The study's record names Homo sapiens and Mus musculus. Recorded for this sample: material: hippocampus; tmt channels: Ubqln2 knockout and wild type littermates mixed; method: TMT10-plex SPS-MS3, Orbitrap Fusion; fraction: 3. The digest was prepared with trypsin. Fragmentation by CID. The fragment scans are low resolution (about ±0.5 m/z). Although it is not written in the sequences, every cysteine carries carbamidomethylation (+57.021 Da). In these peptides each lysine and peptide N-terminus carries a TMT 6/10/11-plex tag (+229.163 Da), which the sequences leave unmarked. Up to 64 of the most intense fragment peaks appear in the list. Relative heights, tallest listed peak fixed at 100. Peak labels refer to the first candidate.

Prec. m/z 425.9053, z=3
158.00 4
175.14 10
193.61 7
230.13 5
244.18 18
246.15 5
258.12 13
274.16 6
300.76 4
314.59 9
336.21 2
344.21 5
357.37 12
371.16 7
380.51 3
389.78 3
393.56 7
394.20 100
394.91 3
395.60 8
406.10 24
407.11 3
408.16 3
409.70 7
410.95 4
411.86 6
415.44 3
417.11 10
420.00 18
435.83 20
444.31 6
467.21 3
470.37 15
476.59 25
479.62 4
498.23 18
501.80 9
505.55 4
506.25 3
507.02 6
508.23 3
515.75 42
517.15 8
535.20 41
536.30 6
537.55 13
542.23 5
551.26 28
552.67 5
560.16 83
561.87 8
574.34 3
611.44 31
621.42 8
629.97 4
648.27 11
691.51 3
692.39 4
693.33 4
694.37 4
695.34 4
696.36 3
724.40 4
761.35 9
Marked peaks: 175.14 = y1+ +R, 246.15 = y2+ +A, 406.10 = y3+ +C, 535.20 = y4+ +E, 648.27 = y5+ +I, 761.35 = y6+ +L, 258.12 = b2++ +RE, 314.59 = b3++ +L, 435.83 = b5++ +IE, 515.75 = b6++ +C, 551.26 = b7++ +A, 517.15 = y4-H2O+, 498.23 = b2-NH3+, 611.44 = b3-NH3+, 420.00 = p-H2O+++, 407.11 = y3+ iso1, 536.30 = y4+ iso1
Proposed peptide: RELIECAR (0.99)
Modified residues: only the fixed ones | Precursor mass error: -2.1 ppm | Cleavages seen: 6 of 7 | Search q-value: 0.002